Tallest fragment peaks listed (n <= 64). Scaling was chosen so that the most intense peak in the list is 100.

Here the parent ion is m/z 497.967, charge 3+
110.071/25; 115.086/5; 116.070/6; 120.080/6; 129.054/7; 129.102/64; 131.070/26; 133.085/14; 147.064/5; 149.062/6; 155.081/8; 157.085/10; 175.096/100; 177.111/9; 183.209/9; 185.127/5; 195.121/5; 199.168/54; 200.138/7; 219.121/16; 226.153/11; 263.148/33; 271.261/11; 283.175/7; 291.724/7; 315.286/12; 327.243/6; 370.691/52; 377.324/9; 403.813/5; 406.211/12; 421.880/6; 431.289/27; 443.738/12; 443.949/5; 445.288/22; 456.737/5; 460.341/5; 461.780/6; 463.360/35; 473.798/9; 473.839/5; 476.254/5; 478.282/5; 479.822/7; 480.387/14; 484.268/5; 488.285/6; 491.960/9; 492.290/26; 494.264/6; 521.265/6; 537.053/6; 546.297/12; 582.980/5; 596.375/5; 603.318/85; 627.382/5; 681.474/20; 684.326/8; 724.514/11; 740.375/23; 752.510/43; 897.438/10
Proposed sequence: KRVLIAAHGNSLRG
Certainty: 90%
Mods: none | Formula: C64H114N24O17 | Calculated monoisotopic mass: 1490.8794 Da | Intensity explained: 35% | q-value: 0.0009 | Stretches of unproven order: K1-A6, N10-G14
Annotation:
110.071	imm. H
370.691	y7^2+
406.211	y8^2+
445.288	b8^2+
473.798	b9^2+
491.960	parent-18^3+
492.290	parent-17^3+
546.297	y5
603.318	y6
681.474	b6
724.514	a7
740.375	y7
752.510	b7

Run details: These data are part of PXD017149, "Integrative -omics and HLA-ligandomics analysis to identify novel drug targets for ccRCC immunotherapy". Species sampled: Homo sapiens. Sample conditions: material: tumor tissue; clinical group: clear cell renal cell carcinoma; extract: HLA class II peptides (Tü39 and L243 immunoprecipitation). No protease step here; the peptides were measured undigested. Which instrument and fragmentation? LTQ Orbitrap and HCD.